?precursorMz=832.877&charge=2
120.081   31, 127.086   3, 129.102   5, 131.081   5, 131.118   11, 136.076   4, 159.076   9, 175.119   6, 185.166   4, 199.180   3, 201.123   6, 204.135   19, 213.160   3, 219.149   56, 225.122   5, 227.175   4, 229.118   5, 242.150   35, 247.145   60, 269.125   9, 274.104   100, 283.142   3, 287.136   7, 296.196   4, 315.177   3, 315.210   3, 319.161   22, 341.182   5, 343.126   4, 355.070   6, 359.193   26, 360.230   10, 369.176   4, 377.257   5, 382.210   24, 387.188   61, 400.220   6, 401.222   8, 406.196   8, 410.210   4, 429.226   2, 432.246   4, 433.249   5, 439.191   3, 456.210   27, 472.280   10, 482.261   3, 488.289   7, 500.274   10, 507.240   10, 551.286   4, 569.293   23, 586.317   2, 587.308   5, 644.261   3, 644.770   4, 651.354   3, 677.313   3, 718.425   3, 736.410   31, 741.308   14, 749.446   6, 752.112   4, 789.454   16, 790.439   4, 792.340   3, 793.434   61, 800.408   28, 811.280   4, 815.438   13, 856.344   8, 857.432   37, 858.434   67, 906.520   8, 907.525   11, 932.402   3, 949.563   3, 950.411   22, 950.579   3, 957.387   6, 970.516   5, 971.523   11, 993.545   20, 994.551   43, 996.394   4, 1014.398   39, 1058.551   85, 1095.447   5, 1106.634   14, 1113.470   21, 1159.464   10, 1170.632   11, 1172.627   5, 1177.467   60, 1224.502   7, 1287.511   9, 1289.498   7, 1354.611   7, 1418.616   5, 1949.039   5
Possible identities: {"FVLQYGTDSM[+15.9949]TSN[+0.9840]GK": "99%"}
Intensity explained: 38%
Bonds covered: 11 of 14
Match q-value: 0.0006
Neutral mass: 1663.739 Da
Order not shown by the fragments: F1-V2, S9-M10, G14-K15
Ion assignments: {"internal GTD": 274.104, "y11": 1177.467, "b2": 247.145, "a2": 219.149, "y10": 1014.398, "F immonium": 120.081, "y3": 319.161, "y10-CH4SO": 950.411, "y11-CH4SO": 1113.470, "y2": 204.135, "y7": 741.308, "y5": 507.240, "b3": 360.230, "y11-H2O": 1159.464, "y12-H2O": 1287.511, "y4": 406.196, "y8": 856.344, "y13-CH4SO": 1354.611, "b4": 488.289, "y9": 957.387, "y1-H2O": 129.102, "y13": 1418.616, "Y immonium": 136.076, "y10-H2O": 996.394, "y7-CH4SO": 677.313, "y8-CH4SO": 792.340, "y12-H2O^2+": 644.261, "b5": 651.354}

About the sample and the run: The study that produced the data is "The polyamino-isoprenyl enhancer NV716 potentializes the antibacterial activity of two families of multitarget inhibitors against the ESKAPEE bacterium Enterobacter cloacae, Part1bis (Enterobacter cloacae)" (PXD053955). The sample was prepared from Enterobacter cloacae. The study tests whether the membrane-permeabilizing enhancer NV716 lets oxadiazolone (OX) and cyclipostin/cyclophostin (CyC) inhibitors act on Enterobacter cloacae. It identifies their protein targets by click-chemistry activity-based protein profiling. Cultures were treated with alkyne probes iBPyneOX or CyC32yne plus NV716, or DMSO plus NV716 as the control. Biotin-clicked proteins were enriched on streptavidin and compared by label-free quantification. Sample conditions: strain: ATCC 23355; material: cell lysate; extract: streptavidin enrichment of click-labelled proteins. Enzyme used for proteolysis: trypsin. Instrument used: Q Exactive Plus. Where isotope peaks gave a fragment's charge, it was converted to its singly charged m/z.